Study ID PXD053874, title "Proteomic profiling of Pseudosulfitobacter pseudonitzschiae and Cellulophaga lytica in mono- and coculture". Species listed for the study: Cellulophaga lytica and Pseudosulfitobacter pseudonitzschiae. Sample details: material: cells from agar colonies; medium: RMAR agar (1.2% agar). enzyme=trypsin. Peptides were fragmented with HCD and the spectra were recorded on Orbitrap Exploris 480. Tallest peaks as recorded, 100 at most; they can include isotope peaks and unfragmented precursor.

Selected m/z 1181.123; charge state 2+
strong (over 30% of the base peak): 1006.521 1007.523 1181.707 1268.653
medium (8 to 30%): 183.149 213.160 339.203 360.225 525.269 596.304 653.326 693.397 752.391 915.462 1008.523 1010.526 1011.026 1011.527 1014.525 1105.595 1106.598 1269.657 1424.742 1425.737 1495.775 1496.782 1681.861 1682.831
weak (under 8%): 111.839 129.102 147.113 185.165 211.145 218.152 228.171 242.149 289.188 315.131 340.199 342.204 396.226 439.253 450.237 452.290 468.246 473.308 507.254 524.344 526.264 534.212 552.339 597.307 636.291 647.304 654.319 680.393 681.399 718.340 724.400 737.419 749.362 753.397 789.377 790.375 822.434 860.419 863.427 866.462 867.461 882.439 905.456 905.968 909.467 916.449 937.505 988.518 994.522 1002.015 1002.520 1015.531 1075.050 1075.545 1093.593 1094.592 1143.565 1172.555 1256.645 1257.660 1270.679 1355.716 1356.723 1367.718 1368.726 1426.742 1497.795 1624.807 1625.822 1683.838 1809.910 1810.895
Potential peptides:
1. LVEPIQGEAGVYVPSEGYLAAAK (confidence 0.99)
Formula: C108H169N25O34
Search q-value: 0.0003
Protein: ornithine aminotransferase (Celly_0230, F0RH27)
Location: 198-220
Taxon: Cellulophaga lytica
Neutral mass: 2360.231 Da
Cleavage: one end was not made by the enzyme
Order taken from the database: L1-V2, G17-Y18
Labelled peaks: [(129.102, "y1-H2O"), (147.113, "y1"), (183.149, "int(PI-CO)"), (185.165, "a2"), (211.145, "int(PI)"), (213.160, "b2"), (218.152, "y2"), (242.149, "int(IQ)"), (289.188, "y3"), (315.131, "int(QGE)"), (339.203, "int(PIQ)"), (342.204, "b3"), (360.225, "y4"), (396.226, "int(PIQG)"), (439.253, "b4"), (468.246, "int(EPIQ)"), (473.308, "y5"), (524.344, "a5"), (525.269, "int(PIQGE)"), (552.339, "b5"), (596.304, "int(PIQGEA)"), (597.307, "int(PIQGEA) isotope"), (647.304, "int(PSEGYL)"), (680.393, "b6"), (681.399, "b6 isotope"), (693.397, "y7"), (737.419, "b7"), (822.434, "y8"), (866.462, "b8"), (867.461, "b8 isotope"), (905.456, "y18++"), (909.467, "y9"), (937.505, "b9"), (988.518, "y10-H2O"), (994.522, "b10"), (1002.015, "y20-NH3++"), (1002.520, "y20-NH3++ isotope"), (1006.521, "y10"), (1007.523, "y10 isotope"), (1008.523, "y10 2nd isotope"), (1010.526, "y20++"), (1011.026, "y20++ isotope"), (1011.527, "y20++ 2nd isotope"), (1075.050, "y21++"), (1075.545, "y21++ isotope"), (1093.593, "b11"), (1094.592, "b11 isotope"), (1105.595, "y11"), (1106.598, "y11 isotope"), (1256.645, "b12"), (1268.653, "y12"), (1269.657, "y12 isotope"), (1355.716, "b13"), (1356.723, "b13 isotope"), (1367.718, "y13"), (1368.726, "y13 isotope"), (1424.742, "y14"), (1425.737, "y14 isotope"), (1426.742, "y14 2nd isotope"), (1495.775, "y15"), (1496.782, "y15 isotope"), (1497.795, "y15 2nd isotope"), (1624.807, "y16"), (1625.822, "y16 isotope"), (1681.861, "y17"), (1809.910, "y18")]